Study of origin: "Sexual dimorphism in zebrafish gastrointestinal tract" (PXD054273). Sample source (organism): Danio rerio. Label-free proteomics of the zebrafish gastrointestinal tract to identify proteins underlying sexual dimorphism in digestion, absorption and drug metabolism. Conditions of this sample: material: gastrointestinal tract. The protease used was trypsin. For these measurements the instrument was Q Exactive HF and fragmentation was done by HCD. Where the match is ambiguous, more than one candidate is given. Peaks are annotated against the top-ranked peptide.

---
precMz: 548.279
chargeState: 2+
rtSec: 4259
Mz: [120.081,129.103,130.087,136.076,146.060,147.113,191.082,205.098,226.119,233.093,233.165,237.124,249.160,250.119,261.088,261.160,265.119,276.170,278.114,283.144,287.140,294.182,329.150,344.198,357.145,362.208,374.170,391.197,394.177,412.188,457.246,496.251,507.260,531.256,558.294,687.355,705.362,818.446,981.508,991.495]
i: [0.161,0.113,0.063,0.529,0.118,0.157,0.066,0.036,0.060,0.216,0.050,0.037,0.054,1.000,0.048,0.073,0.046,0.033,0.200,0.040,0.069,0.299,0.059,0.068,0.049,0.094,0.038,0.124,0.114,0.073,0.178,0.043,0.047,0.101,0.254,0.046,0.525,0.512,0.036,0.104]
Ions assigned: 147.113 is y1 +K, 294.182 is y2 +F, 457.246 is y3 +Y, 558.294 is y4 +T, 705.362 is y5 +F, 818.446 is y6 +L, 981.508 is y7 +Y, 278.114 is b2 +NY, 391.197 is b3 +L, 129.103 is y1-H2O, 130.087 is y1-NH3, 276.170 is y2-H2O, 687.355 is y5-H2O, 261.088 is b2-NH3, 374.170 is b3-NH3, 250.119 is a2, 233.165 is internal LF-CO, 237.124 is internal TY-CO, 261.160 is internal LF, 265.119 is internal TY, 344.198 is internal LFT-H2O, 362.208 is internal LFT, 394.177 is internal FTY-H2O, 412.188 is internal FTY, 120.081 is imm. F, 136.076 is imm. Y
Best hit: NYLFTYFK (very high, 99%)
Mods: none
Calculated monoisotopic mass: 1094.5437 Da
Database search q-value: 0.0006
Neutral mass: 1094.543 Da
Residues the ladder does not order: none